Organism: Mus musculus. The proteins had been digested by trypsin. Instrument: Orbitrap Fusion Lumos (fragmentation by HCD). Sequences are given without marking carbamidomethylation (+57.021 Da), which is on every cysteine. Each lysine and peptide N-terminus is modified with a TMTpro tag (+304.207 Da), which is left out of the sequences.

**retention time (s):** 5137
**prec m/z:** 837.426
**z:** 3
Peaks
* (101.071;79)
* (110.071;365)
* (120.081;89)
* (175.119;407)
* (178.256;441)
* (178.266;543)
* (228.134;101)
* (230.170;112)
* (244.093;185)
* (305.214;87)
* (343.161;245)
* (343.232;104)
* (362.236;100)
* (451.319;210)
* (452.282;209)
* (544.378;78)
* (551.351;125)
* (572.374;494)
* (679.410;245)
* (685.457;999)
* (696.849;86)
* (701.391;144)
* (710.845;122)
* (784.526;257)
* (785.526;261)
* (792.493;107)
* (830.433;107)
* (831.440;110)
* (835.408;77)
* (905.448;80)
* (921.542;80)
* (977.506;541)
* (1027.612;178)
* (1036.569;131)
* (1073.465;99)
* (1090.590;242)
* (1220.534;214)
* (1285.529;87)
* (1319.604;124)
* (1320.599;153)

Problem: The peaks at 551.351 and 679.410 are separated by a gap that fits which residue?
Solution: Gap of 128.059 observed, consistent with residue mass 128.059 for glutamine (Q).

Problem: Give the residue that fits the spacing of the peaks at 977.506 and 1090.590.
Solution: A difference of 113.084 is observed; it matches leucine or isoleucine (L/I), residue mass 113.084.

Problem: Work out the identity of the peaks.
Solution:
101.07	imm Q
110.07	imm H
120.08	imm F
175.12	y1
305.21	cleaved tag
452.28	b1
551.35	b2
679.41	b3
701.39	y6
710.85	b9++
792.49	b4
830.43	y7
831.44	y7 isotope
905.45	b12++
921.54	b5
977.51	y8
1036.57	b6
1090.59	y9

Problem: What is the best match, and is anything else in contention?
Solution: FVQLEDCSHIFEVQALDR
Confidence in the match: confident, 99%
Next best: n/a

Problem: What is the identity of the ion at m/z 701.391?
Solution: Ion y6 is the peak at m/z 701.391: the last 6 residues (VQALDR), charge 1+.

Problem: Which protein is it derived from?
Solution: NFX1-type zinc finger-containing protein 1 (Znfx1, Q8R151), residues 1577 to 1594.